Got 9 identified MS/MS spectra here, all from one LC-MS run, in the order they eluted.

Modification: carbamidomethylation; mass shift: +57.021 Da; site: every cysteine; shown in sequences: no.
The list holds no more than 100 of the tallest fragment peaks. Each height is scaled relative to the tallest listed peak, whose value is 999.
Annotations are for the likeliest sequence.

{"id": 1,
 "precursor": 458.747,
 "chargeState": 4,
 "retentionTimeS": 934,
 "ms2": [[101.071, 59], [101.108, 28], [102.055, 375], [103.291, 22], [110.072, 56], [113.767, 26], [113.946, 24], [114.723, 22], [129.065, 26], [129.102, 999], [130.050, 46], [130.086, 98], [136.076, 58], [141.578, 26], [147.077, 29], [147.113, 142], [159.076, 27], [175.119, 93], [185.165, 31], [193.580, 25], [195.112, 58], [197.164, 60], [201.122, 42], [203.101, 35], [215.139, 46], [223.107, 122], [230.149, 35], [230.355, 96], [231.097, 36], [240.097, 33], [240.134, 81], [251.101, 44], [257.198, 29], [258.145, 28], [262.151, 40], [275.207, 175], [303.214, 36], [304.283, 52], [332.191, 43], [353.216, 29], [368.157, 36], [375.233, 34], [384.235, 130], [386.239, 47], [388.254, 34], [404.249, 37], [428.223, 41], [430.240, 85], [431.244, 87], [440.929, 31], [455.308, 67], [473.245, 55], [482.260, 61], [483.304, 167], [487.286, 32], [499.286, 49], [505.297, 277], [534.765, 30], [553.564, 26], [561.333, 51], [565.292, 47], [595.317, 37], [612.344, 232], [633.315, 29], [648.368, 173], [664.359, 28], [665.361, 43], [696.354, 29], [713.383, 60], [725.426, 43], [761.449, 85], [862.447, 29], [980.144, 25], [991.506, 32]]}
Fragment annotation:
175.119 → y1 +R
262.151 → y2 +S
375.233 → y3 +L
561.333 → y5 +SV
428.223 → b3 +QLW
612.344 → b5 +LA
725.426 → b6 +L
595.317 → b5-NH3
101.071 → a1
136.076 → immonium Y
Best match: QLWLALDNPGYSVLSR, good, 90%
Cleavages seen: 7 of 15
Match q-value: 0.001
Protein's organism: Homo sapiens

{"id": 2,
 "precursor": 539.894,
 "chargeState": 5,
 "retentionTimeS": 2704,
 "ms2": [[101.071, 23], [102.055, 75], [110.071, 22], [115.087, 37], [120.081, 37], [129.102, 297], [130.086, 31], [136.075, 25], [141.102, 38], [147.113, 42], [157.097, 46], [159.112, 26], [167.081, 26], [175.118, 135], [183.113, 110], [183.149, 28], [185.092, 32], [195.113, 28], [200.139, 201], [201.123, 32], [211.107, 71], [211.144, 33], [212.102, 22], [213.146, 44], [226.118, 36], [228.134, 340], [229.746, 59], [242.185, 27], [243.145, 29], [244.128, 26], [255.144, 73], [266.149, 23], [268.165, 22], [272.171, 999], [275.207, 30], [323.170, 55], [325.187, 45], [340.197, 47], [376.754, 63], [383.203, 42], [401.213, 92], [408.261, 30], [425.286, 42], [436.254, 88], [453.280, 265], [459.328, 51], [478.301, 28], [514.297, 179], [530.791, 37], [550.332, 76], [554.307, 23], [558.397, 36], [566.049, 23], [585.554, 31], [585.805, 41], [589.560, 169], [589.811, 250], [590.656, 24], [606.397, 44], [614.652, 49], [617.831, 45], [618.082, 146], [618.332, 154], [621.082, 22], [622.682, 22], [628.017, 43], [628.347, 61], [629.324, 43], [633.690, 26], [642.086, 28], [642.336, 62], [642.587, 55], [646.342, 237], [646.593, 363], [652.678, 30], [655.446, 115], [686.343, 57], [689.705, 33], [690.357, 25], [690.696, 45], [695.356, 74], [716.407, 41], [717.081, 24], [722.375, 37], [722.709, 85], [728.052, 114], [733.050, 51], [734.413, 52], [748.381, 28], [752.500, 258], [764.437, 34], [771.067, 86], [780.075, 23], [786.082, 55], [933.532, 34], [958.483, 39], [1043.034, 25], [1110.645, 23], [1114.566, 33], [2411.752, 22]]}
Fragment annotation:
175.118 → y1 +R
272.171 → y2 +P
401.213 → y3 +E
514.297 → y4 +I
629.324 → y5 +D
686.343 → y6 +G
228.134 → b2 +IN
628.017 → b17+++
689.705 → b19+++ +QG
728.052 → b20+++ +D
255.144 → y2-NH3
383.203 → y3-H2O
211.107 → b2-NH3
200.139 → a2
323.170 → internal PPQ
325.187 → internal NIP
436.254 → internal IPPQ
101.071 → immonium Q
102.055 → immonium E
628.347 → b17+++ isotope
Best match: INIPPQRGPRPIREAGEQGDIEPR, good, 90%
Cleavages seen: 8 of 23
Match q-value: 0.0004
Protein's organism: Homo sapiens

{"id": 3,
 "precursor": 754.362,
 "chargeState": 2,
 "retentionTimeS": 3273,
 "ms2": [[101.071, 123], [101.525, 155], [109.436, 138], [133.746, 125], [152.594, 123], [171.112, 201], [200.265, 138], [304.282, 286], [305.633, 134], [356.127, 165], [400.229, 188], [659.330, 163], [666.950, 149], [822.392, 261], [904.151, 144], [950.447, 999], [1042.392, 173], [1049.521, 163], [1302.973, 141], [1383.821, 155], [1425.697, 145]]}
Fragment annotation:
400.229 → y4
659.330 → y6 +MQ
822.392 → y7 +Y
950.447 → y9 +GA
1049.521 → y10 +V
171.112 → b2 +AV
101.071 → immonium Q
Best match: AVSSNVGAYMQPGAR, good, 90%
Cleavages seen: 6 of 14
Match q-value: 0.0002
Protein's organism: Homo sapiens

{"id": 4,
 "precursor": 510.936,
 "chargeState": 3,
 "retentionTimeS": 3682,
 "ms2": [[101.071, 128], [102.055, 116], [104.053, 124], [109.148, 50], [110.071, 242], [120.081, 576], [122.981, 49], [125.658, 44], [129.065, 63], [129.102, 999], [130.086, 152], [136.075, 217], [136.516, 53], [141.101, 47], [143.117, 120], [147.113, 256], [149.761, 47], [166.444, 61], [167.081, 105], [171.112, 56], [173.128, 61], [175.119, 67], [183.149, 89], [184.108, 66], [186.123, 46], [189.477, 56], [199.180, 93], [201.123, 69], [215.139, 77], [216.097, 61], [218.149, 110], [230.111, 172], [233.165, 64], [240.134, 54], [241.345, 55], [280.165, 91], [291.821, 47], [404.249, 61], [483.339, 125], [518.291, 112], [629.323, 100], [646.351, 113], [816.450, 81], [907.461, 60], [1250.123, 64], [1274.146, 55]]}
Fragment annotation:
147.113 → y1 +K
218.149 → y2 +A
404.249 → y4 +SV
518.291 → y5 +N
646.351 → y6 +Q
816.450 → y8 +GL
129.102 → y1-H2O
130.086 → y1-NH3
201.123 → y2-NH3
629.323 → y6-NH3
101.071 → a1
216.097 → internal SAG
104.053 → immonium M
Best match: QMPLSSAGLQNSVAK, good, 90%
Cleavages seen: 6 of 14
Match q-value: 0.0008
Protein's organism: Homo sapiens

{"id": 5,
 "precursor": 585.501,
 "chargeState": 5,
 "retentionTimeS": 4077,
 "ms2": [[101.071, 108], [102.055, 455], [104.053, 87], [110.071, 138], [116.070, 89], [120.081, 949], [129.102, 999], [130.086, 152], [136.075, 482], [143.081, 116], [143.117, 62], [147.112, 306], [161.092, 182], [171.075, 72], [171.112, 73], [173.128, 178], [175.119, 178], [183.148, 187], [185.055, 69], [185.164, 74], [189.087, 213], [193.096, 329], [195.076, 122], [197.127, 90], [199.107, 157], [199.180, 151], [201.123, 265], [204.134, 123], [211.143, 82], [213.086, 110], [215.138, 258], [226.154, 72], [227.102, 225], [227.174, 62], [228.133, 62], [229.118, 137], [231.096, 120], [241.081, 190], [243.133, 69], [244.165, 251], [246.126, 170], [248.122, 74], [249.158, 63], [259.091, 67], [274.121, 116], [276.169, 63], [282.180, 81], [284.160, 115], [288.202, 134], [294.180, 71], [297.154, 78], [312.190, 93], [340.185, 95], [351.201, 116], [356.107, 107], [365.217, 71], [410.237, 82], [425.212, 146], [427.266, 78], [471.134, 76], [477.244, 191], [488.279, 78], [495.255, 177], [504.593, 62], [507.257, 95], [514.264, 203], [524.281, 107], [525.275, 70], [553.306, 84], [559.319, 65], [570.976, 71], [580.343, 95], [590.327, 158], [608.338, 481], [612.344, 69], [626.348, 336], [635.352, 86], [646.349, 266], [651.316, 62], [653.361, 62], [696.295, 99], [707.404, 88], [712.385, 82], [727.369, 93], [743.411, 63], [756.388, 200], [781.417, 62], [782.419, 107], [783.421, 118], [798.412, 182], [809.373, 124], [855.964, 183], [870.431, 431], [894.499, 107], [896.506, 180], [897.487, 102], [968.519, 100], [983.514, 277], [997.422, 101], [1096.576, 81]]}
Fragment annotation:
147.112 → y1 +K
507.257 → y4 +QTM
635.352 → y5 +K
798.412 → y6 +Y
897.487 → y7 +V
968.519 → y8 +A
1096.576 → y9 +Q
855.964 → y14++
570.976 → y14+++
870.431 → y22+++
626.348 → b6
129.102 → y1-H2O
130.086 → y1-NH3
297.154 → b3-H2O
495.255 → b5-H2O
608.338 → b6-H2O
707.404 → b7-H2O
102.055 → a1
294.180 → internal PTI-H2O
312.190 → internal PTI
340.185 → internal PEL
427.266 → internal KQAV
101.071 → immonium Q
104.053 → immonium M
120.081 → immonium F
136.075 → immonium Y
Best match: EGKPTIVEEDDPELFKQAVYKQTMK, good, 90%
Cleavages seen: 10 of 24
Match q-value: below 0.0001
Protein's organism: Homo sapiens

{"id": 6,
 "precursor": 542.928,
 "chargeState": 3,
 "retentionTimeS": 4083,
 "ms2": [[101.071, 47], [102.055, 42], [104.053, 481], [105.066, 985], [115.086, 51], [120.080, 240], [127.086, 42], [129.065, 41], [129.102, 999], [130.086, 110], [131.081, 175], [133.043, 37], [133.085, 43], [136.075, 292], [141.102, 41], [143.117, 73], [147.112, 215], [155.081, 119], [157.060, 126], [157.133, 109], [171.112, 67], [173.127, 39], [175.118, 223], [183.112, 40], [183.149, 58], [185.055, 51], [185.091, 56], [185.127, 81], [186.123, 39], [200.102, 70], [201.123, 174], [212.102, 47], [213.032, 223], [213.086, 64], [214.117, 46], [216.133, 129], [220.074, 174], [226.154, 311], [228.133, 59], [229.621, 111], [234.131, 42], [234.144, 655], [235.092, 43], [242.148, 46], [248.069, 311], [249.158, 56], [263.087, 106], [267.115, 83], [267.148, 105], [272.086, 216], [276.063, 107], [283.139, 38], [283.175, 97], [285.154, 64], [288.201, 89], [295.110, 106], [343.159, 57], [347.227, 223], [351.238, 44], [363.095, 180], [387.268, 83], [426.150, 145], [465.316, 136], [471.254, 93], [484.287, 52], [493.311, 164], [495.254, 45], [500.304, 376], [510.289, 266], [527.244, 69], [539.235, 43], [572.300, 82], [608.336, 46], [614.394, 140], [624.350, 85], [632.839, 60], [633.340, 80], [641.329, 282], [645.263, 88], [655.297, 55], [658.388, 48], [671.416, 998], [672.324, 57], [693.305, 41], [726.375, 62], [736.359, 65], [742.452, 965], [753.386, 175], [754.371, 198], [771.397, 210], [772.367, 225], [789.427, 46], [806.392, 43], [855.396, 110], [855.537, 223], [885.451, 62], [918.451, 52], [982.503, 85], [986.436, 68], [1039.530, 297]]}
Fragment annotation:
147.112 → y1 +K
234.144 → y2 +S
347.227 → y3 +I
510.289 → y4 +Y
641.329 → y5 +M
772.367 → y6 +M
885.451 → y7 +L
982.503 → y8 +P
1039.530 → y9 +G
632.839 → y11++ +PK
248.069 → b2 +SC
363.095 → b3 +D
645.263 → b6 +PKG
855.396 → b8 +PL
986.436 → b9 +M
129.102 → y1-H2O
130.086 → y1-NH3
216.133 → y2-H2O
220.074 → a2
283.175 → internal PKG
426.150 → internal MMY
493.311 → internal PKGPL
539.235 → internal LMMY
624.350 → internal PKGPLM
104.053 → immonium M
133.043 → immonium C(cam)
136.075 → immonium Y
633.340 → y11++ isotope
Best match: SCDPKGPLMMYISK, firm, 99%
Cleavages seen: 11 of 13
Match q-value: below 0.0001
Protein's organism: Homo sapiens
Apparently also in the isolation window: QATKDAGVIAGLNVLR (3+), giving y1 175.118, b2 200.102, y2 288.201, y3 387.268, y5 614.394, y6 671.416, b7 672.324, y7 742.452, b8 771.397, y8 855.537

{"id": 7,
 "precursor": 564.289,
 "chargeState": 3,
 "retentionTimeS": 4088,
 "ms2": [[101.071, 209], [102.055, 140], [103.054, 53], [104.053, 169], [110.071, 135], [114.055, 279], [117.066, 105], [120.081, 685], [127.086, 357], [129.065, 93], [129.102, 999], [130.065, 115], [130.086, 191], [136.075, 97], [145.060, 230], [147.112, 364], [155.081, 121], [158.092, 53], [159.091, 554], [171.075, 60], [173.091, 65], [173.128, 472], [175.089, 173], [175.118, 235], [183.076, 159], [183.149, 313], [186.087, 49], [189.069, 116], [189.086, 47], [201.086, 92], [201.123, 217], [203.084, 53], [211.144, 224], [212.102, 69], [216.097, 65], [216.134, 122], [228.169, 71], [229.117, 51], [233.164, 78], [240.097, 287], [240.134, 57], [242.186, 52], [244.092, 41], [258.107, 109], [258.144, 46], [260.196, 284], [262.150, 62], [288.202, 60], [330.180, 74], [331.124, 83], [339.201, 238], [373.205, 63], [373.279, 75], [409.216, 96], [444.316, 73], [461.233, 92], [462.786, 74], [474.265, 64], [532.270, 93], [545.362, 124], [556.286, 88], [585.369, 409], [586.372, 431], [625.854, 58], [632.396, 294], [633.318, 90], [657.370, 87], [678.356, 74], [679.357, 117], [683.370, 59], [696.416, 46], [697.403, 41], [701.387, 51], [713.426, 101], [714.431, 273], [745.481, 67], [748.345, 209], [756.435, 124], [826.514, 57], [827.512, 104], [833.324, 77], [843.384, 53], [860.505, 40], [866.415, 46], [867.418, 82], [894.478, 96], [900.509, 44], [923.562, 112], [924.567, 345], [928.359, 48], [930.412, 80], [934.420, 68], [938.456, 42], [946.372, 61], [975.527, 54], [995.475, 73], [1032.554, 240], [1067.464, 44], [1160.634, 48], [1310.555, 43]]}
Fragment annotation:
147.112 → y1 +K
260.196 → y2 +L
373.279 → y3 +I
444.316 → y4 +A
545.362 → y5 +T
632.396 → y6 +S
745.481 → y7 +L
860.505 → y8 +D
975.527 → y9 +D
1032.554 → y10 +G
114.055 → b1 +[Acetyl]-A
201.086 → b2 +S
258.107 → b3 +G
946.372 → b10
129.102 → y1-H2O
130.086 → y1-NH3
242.186 → y2-H2O
183.076 → b2-H2O
240.097 → b3-H2O
928.359 → b10-H2O
173.091 → a2
216.097 → internal SGA
244.092 → internal GAD
331.124 → internal SGAD
373.205 → internal LSTA
Best match: [Acetyl]-ASGADSKGDDLSTAILK, firm, 99%
Cleavages seen: 13 of 16
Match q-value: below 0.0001
Protein's organism: Homo sapiens

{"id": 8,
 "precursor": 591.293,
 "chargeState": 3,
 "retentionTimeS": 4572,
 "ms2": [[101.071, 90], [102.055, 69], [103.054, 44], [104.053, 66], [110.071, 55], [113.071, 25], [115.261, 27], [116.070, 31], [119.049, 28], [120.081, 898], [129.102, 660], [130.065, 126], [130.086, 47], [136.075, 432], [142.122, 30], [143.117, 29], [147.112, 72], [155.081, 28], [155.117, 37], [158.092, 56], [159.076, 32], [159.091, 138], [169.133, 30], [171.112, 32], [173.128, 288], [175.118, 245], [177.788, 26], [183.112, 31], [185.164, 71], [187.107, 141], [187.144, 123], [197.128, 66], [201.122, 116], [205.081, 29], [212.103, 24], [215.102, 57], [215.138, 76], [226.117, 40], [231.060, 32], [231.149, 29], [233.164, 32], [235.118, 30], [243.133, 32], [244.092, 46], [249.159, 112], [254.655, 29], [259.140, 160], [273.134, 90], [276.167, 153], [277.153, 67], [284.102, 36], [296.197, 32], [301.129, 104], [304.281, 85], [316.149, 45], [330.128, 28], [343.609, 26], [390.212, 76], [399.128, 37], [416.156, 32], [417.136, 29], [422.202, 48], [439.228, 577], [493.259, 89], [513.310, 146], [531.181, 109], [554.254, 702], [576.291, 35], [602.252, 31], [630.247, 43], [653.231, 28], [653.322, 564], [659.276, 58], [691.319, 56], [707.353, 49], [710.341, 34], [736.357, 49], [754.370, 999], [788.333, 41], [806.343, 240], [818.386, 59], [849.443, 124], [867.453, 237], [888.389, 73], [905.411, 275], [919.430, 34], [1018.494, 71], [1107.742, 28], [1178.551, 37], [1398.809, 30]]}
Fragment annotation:
175.118 → y1 +R
439.228 → y3 +YT
554.254 → y4 +D
653.322 → y5 +V
754.370 → y6 +T
867.453 → y7 +L
276.167 → b2 +FK
390.212 → b3 +N
576.291 → b4 +W
691.319 → b5 +D
806.343 → b6 +D
905.411 → b7 +V
1018.494 → b8 +L
158.092 → y1-NH3
422.202 → y3-NH3
736.357 → y6-H2O
849.443 → y7-H2O
259.140 → b2-NH3
788.333 → b6-H2O
888.389 → b7-NH3
173.128 → internal TV-CO
183.112 → internal TV-H2O
187.107 → internal DV-CO
187.144 → internal LT-CO
197.128 → internal LT-H2O
201.122 → internal TV
215.102 → internal DV
215.138 → internal LT
231.060 → internal DD
273.134 → internal NW-CO
301.129 → internal NW
316.149 → internal TVD
330.128 → internal DDV
416.156 → internal NWD
417.136 → internal WDD
531.181 → internal NWDD
120.081 → immonium F
136.075 → immonium Y
159.091 → immonium W
Best match: FKNWDDVLTVDYTR, firm, 98%
Cleavages seen: 11 of 13
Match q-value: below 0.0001
Protein's organism: Homo sapiens

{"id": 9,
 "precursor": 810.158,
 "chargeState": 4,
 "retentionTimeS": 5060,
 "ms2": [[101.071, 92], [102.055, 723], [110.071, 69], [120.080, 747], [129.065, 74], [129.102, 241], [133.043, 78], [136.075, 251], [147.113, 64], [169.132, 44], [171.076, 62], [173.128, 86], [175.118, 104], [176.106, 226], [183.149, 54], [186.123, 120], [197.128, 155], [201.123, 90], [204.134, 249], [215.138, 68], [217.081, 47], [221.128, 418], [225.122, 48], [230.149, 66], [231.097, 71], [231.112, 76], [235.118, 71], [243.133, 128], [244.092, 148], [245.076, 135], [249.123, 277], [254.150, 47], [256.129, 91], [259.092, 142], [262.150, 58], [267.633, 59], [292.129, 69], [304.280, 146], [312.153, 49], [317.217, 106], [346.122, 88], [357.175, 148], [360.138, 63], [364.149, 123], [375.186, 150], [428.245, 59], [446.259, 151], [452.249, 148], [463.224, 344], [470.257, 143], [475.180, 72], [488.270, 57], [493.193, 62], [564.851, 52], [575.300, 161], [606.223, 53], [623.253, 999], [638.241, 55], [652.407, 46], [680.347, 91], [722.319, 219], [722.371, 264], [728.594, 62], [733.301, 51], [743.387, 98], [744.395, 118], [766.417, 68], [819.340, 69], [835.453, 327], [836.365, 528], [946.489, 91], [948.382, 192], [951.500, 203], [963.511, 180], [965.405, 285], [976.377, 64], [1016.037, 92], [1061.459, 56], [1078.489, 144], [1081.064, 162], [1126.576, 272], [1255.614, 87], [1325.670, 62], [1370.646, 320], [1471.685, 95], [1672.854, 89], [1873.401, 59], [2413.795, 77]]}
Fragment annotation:
175.118 → y1 +R
262.150 → y2 +S
463.224 → y4 +SN
623.253 → y5 +C
722.319 → y6 +V
836.365 → y7 +N
965.405 → y8 +E
1078.489 → y9 +L
375.186 → b4
488.270 → b5 +L
1016.037 → b18++
606.223 → y5-NH3
819.340 → y7-NH3
948.382 → y8-NH3
1061.459 → y9-NH3
256.129 → b3-H2O
357.175 → b4-H2O
470.257 → b5-H2O
360.138 → internal TEE
102.055 → immonium E
110.071 → immonium H
133.043 → immonium C(cam)
Best match: SSVTLPHIIRPVEEITEEELENVCSNSR, firm, 99%
Cleavages seen: 11 of 27
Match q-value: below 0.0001
Protein's organism: Homo sapiens

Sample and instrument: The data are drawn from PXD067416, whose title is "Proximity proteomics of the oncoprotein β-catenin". The biological source of the sample is Homo sapiens. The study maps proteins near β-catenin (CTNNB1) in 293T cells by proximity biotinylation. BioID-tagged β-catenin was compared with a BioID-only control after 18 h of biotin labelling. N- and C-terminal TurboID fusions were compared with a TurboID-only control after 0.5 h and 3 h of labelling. Sample details: strain: HEK293T; material: cells, streptavidin pull-down of biotinylated proteins; treatment: biotin; dose: 500 µM biotin; time: 3 h biotin labelling; medium: DMEM with 10% fetal bovine serum. Digest: trypsin. Instrument = LTQ Orbitrap Velos; fragmentation = HCD.